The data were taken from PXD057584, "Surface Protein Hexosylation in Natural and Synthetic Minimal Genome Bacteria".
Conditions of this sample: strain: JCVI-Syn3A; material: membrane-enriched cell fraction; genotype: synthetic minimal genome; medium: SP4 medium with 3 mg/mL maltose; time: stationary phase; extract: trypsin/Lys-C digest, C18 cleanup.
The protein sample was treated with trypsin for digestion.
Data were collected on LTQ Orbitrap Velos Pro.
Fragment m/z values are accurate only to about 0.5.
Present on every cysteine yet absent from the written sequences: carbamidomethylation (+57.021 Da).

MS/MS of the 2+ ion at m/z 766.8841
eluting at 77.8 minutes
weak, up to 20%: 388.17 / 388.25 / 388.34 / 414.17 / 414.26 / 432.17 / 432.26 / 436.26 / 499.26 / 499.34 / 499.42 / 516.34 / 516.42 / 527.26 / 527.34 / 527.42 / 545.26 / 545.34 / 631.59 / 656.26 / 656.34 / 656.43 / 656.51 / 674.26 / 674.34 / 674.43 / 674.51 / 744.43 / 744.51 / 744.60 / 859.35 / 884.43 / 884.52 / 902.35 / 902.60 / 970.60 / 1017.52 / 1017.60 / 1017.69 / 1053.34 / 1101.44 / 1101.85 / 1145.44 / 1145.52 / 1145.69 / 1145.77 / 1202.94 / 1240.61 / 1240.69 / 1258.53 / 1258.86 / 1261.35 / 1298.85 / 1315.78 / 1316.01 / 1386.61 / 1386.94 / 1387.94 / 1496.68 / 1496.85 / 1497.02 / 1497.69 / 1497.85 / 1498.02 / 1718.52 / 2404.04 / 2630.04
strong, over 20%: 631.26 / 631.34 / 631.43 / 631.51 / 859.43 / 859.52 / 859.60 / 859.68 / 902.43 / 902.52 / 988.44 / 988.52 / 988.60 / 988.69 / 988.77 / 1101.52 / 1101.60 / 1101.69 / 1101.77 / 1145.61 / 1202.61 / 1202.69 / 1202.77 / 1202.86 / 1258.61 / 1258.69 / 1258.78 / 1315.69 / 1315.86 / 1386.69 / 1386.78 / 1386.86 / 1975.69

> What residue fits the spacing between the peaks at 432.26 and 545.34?
The distance between the peaks is 113.08, which fits the residue mass of leucine or isoleucine (L/I), 113.08.

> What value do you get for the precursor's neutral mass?
The m/z less the proton mass (1.00728), all multiplied by 2, is 1531.754 Da.

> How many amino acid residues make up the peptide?
It contains 13 residues.

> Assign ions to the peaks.
y3+ 388.25
b4-H2O+ 414.17
b4+ 432.26
y4-NH3+ 499.34
y4+ 516.42
b5-H2O+ 527.34
b5+ 545.34
y5+ 631.34
b6-H2O+ 656.34
b6+ 674.43
y6+ 744.51
y7+ 859.60
b8-H2O+ 884.43
b8+ 902.52
y8-H2O+ 970.60
y8+ 988.60
b9+ 1017.60
y9+ 1101.69
b10+ 1145.61
y10+ 1202.77
b11-H2O+ 1240.61
b11+ 1258.69
y11-NH3+ 1298.85
y11+ 1315.86
b12+ 1386.86

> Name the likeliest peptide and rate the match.
GCLTLEDLDQIQK - 0.99

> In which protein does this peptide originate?
L-lactate dehydrogenase (ldh, P62054, Mycoplasma mycoides), residues 204 to 216.